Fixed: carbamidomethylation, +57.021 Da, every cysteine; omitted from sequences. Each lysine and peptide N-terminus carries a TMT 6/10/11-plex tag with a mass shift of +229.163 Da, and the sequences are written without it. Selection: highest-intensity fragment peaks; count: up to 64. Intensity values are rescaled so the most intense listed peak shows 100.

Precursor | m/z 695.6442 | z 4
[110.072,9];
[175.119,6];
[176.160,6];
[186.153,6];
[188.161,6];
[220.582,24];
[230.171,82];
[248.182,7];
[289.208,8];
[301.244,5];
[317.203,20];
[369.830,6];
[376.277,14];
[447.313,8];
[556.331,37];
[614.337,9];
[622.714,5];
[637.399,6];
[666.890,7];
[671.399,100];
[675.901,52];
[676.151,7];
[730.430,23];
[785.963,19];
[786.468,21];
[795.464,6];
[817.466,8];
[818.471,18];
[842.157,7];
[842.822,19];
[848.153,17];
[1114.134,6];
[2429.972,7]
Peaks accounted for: 376.277 -> y1 +K; 447.313 -> y2 +A; 730.430 -> y5 +PGE; 817.466 -> y6 +S; 637.399 -> y8^2 +VK; 785.963 -> y11^2 +PAE; 317.203 -> b1 +S; 614.337 -> b4 +PAE; 556.331 -> b7-H3PO4^2; 289.208 -> a1; 230.171 -> tag ion; 786.468 -> y11^2 13C
Top hit: SPAEAKS(+79.97)PAEVKSPGEAK
How sure: fairly high, 90%
Error: +4.9 ppm; Share of listed intensity explained: 44%; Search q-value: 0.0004; Order not shown by the fragments: P2-E4, A5-S7, P8-E10, V11-K12, P14-E16

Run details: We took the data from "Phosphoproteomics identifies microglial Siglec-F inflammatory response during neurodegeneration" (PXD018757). Sample organism: Mus musculus. Conditions of this sample: method: TMT labelled, phosphopeptide enrichment, LC-MS/MS. enzyme=trypsin. Fragmentation technique: HCD.